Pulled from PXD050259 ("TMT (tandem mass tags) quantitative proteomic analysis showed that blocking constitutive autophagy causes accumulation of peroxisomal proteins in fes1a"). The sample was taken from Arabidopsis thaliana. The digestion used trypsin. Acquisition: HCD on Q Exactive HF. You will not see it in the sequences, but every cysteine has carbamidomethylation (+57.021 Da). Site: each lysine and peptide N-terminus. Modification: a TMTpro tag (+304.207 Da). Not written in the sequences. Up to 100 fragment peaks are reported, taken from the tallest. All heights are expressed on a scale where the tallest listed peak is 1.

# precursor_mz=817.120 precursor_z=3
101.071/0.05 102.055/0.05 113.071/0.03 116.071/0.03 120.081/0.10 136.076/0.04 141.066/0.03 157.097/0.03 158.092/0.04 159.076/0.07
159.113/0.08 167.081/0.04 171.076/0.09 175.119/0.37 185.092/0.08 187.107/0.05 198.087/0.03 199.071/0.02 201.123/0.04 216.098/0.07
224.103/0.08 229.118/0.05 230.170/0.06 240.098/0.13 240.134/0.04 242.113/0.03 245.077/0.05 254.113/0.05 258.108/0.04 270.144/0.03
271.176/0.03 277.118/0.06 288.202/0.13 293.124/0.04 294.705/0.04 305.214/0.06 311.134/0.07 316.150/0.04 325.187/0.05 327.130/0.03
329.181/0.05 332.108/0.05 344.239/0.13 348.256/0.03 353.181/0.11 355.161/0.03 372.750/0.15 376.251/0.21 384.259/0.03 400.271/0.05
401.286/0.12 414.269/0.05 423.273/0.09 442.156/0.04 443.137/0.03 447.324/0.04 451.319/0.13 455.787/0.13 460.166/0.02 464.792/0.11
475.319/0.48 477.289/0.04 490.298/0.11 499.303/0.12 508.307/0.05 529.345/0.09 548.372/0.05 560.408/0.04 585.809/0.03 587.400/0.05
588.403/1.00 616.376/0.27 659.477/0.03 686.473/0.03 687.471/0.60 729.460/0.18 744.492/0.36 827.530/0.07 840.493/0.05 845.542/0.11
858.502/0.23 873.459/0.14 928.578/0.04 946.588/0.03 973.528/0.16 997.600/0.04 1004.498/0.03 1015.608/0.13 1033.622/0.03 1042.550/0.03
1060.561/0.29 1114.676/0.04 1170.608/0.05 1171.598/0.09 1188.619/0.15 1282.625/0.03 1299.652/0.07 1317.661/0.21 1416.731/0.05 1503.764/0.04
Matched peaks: [(588.403, "b3+"), (687.471, "b4+"), (475.319, "b2+"), (175.119, "y1+"), (744.492, "b5+"), (1060.561, "y9+"), (616.376, "y5+"), (858.502, "y7+"), (376.251, "b1+"), (1317.661, "y11+"), (729.460, "y6+"), (973.528, "y8+"), (1188.619, "y10+"), (240.098, "int EQ-H2O"), (1015.608, "b8-H2O+"), (288.202, "y2+"), (401.286, "y3+"), (845.542, "b6+"), (529.345, "y4+"), (1171.598, "y10-NH3+"), (159.113, "int SV-CO"), (216.098, "int QS"), (159.076, "int GT"), (827.530, "b6-H2O+"), (1299.652, "y11-H2O+"), (305.214, "cleaved tag"), (101.071, "Q immonium"), (332.108, "int SDE"), (245.077, "int DE"), (329.181, "int LSQ"), (1416.731, "y12+"), (102.055, "E immonium"), (840.493, "y7-H2O+"), (1170.608, "y10-H2O+"), (187.107, "int SV"), (229.118, "int VE"), (201.123, "int LS"), (258.108, "int EQ"), (560.408, "a3+"), (158.092, "y1-NH3+"), (1503.764, "y13+"), (1114.676, "b9-H2O+"), (928.578, "b7-H2O+"), (447.324, "a2+"), (316.150, "int SVE"), (198.087, "int QS-H2O"), (271.176, "y2-NH3+"), (157.097, "int VG"), (1033.622, "b8+"), (659.477, "a4+"), (348.256, "a1+"), (946.588, "b7+"), (1042.550, "y9-H2O+"), (585.809, "y10-H2O++"), (384.259, "y3-NH3+"), (141.066, "int GT-H2O"), (460.166, "int EQSD")]
Sequences that fit:
* AVLVGTTSVEQSDELSQLLR: 0.99
Molecular formula: C99[13C]7H182N26[15N]2O37 | Share of listed intensity explained: 72% | Order not fixed by the main ion series: none